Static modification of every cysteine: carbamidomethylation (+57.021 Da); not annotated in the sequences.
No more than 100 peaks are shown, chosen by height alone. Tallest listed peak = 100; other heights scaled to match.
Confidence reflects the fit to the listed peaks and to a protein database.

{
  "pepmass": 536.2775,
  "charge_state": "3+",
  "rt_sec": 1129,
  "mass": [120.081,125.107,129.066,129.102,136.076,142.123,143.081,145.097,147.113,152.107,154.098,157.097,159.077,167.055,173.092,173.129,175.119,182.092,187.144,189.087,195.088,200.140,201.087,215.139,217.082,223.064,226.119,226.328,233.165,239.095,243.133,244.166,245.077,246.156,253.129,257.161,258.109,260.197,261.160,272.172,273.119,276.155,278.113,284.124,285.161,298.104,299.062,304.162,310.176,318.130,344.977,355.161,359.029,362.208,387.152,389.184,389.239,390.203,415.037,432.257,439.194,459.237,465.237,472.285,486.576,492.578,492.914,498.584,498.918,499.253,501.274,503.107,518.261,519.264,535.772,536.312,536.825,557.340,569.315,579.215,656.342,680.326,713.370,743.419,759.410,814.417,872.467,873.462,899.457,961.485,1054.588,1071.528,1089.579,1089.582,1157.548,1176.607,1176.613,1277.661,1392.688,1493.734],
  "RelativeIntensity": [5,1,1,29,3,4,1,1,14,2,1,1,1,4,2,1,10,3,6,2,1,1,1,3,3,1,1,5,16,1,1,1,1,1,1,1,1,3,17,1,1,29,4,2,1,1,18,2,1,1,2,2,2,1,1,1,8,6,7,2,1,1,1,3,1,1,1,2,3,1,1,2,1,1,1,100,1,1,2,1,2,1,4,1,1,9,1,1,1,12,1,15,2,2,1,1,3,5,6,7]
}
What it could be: {"LTDTSKFTGSHKER": "99%"}
Modifications: none; Formula: C68H111N21O24; Share of listed intensity explained: 26%; Cleavages seen: 13 of 13
Marked peaks: F immonium = 120.081, y1 = 175.119, a2 = 187.144, b2 = 215.139, y4-H2O 2+ = 276.155, y4 2+ = 285.161, y2 = 304.162, int. TDT = 318.130, y3 = 432.257, y13 3+ = 498.584, y13 3+ isotope = 498.918, y13 3+ 2nd isotope = 499.253, y4 = 569.315, y5 = 656.342, y6 = 713.370, y7 = 814.417, y8 = 961.485, y9 = 1089.579, y10 = 1176.613, y11 = 1277.661, y12 = 1392.688, y13 = 1493.734

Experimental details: Species of origin: Rattus norvegicus. Conditions of this sample: strain: Brown Norway; material: visual cortex; treatment: orchiectomy. Protease for the digest: trypsin. Note that the instrument was Orbitrap Exploris 480.